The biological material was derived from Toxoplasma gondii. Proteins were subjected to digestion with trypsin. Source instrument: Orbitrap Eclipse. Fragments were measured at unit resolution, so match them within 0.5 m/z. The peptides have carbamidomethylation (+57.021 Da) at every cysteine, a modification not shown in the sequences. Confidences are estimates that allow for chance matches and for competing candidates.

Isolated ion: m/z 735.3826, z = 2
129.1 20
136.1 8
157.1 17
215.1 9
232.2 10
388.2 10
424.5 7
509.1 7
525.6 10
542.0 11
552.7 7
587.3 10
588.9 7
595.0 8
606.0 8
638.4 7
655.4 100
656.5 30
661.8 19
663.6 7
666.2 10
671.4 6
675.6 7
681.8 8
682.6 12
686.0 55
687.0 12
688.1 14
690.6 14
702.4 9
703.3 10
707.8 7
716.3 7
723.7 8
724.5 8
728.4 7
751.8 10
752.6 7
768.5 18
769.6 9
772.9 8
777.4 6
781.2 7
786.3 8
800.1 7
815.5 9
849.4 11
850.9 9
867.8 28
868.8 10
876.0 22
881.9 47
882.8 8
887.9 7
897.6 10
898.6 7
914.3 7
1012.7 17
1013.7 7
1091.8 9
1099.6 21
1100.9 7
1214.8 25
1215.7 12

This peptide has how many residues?
It contains 14 residues.

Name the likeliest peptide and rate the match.
GVVDSDELPLNVGR [high, 99%]

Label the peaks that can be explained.
  129.1 a2
  157.1 b2
  215.1 y2-NH3
  232.2 y2
  638.4 y6-NH3
  655.4 y6
  656.5 y6+i
  702.4 b7
  768.5 y7
  769.6 y7+i
  815.5 b8
  897.6 y8
  898.6 y8+i
  1099.6 y10